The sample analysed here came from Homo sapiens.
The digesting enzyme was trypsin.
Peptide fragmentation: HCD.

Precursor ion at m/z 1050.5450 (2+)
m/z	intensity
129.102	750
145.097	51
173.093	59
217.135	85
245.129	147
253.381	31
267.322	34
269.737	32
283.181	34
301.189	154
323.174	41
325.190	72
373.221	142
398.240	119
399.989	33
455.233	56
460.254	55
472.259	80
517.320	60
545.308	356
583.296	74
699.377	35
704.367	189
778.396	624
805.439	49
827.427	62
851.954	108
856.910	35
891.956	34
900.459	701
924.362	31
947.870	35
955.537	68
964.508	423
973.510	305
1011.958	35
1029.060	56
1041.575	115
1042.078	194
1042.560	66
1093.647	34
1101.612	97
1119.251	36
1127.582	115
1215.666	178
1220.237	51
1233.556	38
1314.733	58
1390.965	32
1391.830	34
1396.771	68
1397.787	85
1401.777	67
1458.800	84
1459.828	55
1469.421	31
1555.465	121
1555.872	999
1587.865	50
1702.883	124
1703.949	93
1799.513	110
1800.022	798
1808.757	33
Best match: TAKPFPGSVNQPATPFSPTR - highly likely
Modifications: none
Elemental formula: C95H146N26O28
Mass error: -2.2 ppm
Backbone bonds with an ion: 9 of 19
Measured neutral mass: 2099.075 Da
Marked peaks: a2 = 145.10; b2 = 173.09; b3-18 = 283.18; b3 = 301.19; y3 = 373.22; b4 = 398.24; y4 = 460.25; b5 = 545.31; b7 = 699.38; y6 = 704.37; y15^2 = 778.40; y17-17^2 = 891.96; y17^2 = 900.46; y18^2 = 964.51; y9 = 973.51; b11 = 1127.58; y16 = 1702.88